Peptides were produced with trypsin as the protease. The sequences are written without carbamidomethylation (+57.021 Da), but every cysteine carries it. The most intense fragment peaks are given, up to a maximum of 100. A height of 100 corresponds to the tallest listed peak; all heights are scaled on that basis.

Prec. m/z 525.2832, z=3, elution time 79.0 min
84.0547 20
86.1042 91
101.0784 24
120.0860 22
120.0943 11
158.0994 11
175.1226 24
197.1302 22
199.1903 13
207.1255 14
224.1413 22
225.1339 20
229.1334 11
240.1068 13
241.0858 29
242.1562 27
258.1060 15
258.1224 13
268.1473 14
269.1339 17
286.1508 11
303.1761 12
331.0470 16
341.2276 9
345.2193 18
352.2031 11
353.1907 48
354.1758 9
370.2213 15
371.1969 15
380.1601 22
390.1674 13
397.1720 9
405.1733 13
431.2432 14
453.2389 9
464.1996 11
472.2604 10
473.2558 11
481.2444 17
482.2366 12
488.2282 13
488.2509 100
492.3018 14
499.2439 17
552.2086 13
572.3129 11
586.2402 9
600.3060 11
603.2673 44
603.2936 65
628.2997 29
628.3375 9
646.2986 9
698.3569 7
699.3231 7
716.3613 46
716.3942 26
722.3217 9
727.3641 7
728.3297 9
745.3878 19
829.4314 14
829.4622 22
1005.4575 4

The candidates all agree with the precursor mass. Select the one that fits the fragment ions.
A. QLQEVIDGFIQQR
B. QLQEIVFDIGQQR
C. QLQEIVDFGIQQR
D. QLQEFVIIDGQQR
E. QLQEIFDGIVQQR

QLQEFVIIDGQQR, choice D.

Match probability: 0.99
Assigned peaks: y1-NH3 158.0994, y1 175.1226, b2-H2O 224.1413, b2 242.1562, int. QE 258.1060, y2-NH3 286.1508, y2 303.1761, b3-H2O 352.2031, b3-NH3 353.1907, b3 370.2213, int. LQE 371.1969, int. QEF 405.1733, y3 431.2432, b4-H2O 481.2444, b4-NH3 482.2366, y4 488.2509, b4 499.2439, y5-NH3 586.2402, y5 603.2936, b5-H2O 628.2997, b5 646.2986, y6-H2O 698.3569, y6-NH3 699.3231, y6 716.3613, b6-H2O 727.3641, b6 745.3878, y7 829.4622